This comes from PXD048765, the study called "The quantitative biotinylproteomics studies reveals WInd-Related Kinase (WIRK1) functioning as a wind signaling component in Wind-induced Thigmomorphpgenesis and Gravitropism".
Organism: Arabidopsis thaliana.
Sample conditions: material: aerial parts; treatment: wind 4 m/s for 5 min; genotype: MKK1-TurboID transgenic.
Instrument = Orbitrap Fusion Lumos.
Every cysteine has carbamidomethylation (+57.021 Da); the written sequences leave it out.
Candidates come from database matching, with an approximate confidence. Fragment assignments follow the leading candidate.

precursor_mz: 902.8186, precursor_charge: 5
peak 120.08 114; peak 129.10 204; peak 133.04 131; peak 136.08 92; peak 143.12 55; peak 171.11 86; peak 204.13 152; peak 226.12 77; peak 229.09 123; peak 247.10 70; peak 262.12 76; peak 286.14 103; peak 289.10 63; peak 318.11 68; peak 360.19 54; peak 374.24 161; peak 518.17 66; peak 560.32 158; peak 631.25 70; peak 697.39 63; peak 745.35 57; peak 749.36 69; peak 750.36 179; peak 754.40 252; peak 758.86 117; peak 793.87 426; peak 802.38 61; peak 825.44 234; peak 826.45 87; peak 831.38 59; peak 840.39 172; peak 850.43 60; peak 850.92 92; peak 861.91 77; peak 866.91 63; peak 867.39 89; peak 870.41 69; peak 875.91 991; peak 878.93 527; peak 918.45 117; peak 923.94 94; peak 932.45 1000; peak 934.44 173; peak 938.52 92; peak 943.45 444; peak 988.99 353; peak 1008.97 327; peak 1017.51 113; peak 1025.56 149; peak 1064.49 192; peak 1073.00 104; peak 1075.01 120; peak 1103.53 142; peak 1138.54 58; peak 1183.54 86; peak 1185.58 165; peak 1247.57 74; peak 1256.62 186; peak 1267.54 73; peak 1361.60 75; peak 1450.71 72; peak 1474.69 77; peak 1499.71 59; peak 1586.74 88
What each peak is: y2 +GK = 204.13 | y4 +GL = 374.24 | y5 +W = 560.32 | y6 +H = 697.39 | y7 +G = 754.40 | y8 +A = 825.44 | y9 +L = 938.52 | y10 +S = 1025.56 | y11 +C = 1185.58 | y12 +A = 1256.62 | y14 +NE = 1499.71 | y14(2+) = 750.36 | y15 +S = 1586.74 | y15(2+) = 793.87 | y17(2+) +GI = 878.93 | y18(2+) +E = 943.45 | y19(2+) +M = 1008.97 | y20(2+) +Q = 1073.00 | y24(2+) = 1267.54 | b2 +FN = 262.12 | b7 = 802.38 | b13(2+) = 758.86 | b14(2+) +Y = 840.39 | b15(2+) +A = 875.91 | b16(2+) +I = 932.45 | b17(2+) +L = 988.99 | b18(2+) +G = 1017.51 | b19(2+) +D = 1075.01 | b20(2+) +G = 1103.53 | b21(2+) +C = 1183.54 | b22(2+) +Q = 1247.57 | y1-H2O = 129.10 | y17-NH3(2+) = 870.41 | y18-H2O(2+) = 934.44 | y20-NH3(2+) = 1064.49 | b14-H2O(2+) = 831.38 | b15-H2O(2+) = 866.91 | b15-NH3(2+) = 867.39 | b16-NH3(2+) = 923.94 | LG-CO internal = 143.12 | LG internal = 171.11 | LGD internal = 286.14 | CQ internal = 289.10 | MEG internal = 318.11 | imm F = 120.08 | imm C(cam) = 133.04 | imm Y = 136.08 | y8 M+1 = 826.45
Candidate: FNKPDAEVVDHYTYAILGDGCQMEGISNEACSLAGHWGLGK (very strong, 99%)
Modified residues: only the fixed ones | Error: +2.3 ppm | Intensity explained: 88% | Protein match: Transketolase-1, chloroplastic (TKL-1, Q8RWV0) | Protein positions: 215-255 | Organism: Arabidopsis thaliana | Precursor neutral mass: 4509.057 Da | Order taken from the database: F1-N2, K3-E7, V8-T13, G25-I26, N28-E29, G38-L39, G40-K41